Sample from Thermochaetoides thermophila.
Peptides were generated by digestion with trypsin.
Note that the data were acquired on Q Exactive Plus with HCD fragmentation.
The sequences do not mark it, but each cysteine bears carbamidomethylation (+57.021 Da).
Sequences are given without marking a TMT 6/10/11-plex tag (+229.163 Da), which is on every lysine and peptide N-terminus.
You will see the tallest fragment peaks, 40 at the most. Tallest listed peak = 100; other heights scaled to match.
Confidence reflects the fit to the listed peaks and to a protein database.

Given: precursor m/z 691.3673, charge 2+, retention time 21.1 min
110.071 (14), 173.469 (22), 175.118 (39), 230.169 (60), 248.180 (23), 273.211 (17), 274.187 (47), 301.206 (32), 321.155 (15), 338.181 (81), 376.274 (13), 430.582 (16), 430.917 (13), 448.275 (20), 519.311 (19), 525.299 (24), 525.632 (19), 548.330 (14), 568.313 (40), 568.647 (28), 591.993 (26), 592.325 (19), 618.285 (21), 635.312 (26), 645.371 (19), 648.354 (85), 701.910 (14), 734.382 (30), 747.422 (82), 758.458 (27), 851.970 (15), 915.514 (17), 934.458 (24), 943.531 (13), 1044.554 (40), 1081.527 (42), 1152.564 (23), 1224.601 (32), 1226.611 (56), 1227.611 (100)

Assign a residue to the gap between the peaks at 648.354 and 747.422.
The gap equals 99.068 and corresponds to valine (V), which has a residue mass of 99.068.

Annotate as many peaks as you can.
- y1, 175.12
- whole tag, 230.17
- a1, 273.21
- b1, 301.21
- y2-NH3, 321.16
- y2, 338.18
- b2, 448.28
- b3, 519.31
- y5-NH3, 618.29
- y5, 635.31
- b4, 648.35
- y6, 734.38
- b5, 747.42
- b7, 915.51
- y8, 934.46
- b8, 1044.55
- y9, 1081.53

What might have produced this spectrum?
AFAEVPAEYR
Confidence: almost certain, 99%
Could also be: -

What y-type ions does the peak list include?
y1, y2, y5, y6, y8 and y9.

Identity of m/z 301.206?
m/z 301.206: b1, the first residue (A), charge 1+.

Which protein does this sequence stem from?
Hydroxymethylglutaryl-CoA synthase (CTHT_0043740, G0S8X1, Chaetomium thermophilum), residues 313 to 322.

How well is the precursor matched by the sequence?
m/z calculated: 691.3693. Resulting error: -2.9 ppm.